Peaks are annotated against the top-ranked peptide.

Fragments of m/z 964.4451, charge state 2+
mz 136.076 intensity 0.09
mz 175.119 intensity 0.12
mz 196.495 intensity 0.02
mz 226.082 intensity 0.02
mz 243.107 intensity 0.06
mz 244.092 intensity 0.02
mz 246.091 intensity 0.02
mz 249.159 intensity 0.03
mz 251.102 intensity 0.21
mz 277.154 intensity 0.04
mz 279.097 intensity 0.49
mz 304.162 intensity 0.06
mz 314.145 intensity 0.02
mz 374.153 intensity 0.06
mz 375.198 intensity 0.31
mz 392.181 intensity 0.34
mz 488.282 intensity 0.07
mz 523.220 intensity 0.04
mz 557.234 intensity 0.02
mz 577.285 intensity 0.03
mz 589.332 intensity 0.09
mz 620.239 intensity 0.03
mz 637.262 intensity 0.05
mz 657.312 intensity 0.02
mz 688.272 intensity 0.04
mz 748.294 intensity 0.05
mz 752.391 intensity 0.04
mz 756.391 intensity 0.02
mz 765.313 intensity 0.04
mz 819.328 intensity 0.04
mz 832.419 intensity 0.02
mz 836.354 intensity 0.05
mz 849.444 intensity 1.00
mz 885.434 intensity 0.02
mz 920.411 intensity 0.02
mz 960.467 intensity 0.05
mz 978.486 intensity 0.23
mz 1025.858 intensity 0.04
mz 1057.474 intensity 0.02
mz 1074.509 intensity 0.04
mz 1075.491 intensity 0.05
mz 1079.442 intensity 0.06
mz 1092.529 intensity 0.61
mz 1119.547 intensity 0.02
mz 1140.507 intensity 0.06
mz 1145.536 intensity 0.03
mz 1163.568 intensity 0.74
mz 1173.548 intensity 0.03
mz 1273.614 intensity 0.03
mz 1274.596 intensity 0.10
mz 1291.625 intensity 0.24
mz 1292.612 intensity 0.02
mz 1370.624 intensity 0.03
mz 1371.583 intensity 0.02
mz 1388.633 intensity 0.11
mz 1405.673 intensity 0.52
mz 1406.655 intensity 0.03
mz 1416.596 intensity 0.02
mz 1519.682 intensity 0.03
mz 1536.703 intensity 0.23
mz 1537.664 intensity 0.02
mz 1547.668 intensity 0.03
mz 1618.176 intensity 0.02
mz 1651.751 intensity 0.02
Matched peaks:
175.119	y(1) +R
304.162	y(2) +E
375.198	y(3) +A
488.282	y(4) +I
589.332	y(5) +T
752.391	y(6) +Y
849.444	y(7) +P
978.486	y(8) +E
1092.529	y(9) +N
1163.568	y(10) +A
1291.625	y(11) +Q
1405.673	y(12) +N
1536.703	y(13) +M
279.097	b(2) +DY
392.181	b(3) +L
523.220	b(4) +M
637.262	b(5) +N
836.354	b(7) +QA
1079.442	b(9) +NE
832.419	y(7)-NH3
960.467	y(8)-H2O
1074.509	y(9)-H2O
1273.614	y(11)-H2O
1274.596	y(11)-NH3
1388.633	y(12)-NH3
1519.682	y(13)-NH3
620.239	b(5)-NH3
748.294	b(6)-NH3
819.328	b(7)-NH3
251.102	a(2)
226.082	int. NE-H2O
243.107	int. NQ
244.092	int. NE
246.091	int. MN
249.159	int. YL-CO
277.154	int. YL
314.145	int. NQA
136.076	imm. Y
ID: DYLMNQANEPYTIAER
Estimated confidence: 0.99
Modifications: none
Matched intensity: 90%
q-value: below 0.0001
Source protein: Mediator of RNA polymerase II transcription subunit 8 (MED8, A0A8S9A049)
Protein positions: 175-190
Organism: Sordaria macrospora
Neutral mass: 1926.876 Da
Residues the ladder does not order: D1-Y2

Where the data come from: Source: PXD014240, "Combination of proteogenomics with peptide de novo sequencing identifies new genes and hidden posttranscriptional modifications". Biological source: Sordaria macrospora. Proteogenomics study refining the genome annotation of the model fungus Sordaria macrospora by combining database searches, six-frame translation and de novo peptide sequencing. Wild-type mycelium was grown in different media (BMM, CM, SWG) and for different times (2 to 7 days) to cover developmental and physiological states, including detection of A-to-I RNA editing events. Sample details: strain: R19027 (wild type); genotype: wild type; genome: PRJNA391581; material: mycelium; time: 7 days; medium: BMM liquid medium; method: trypsin digestion, pH 8. The proteins underwent trypsin digestion.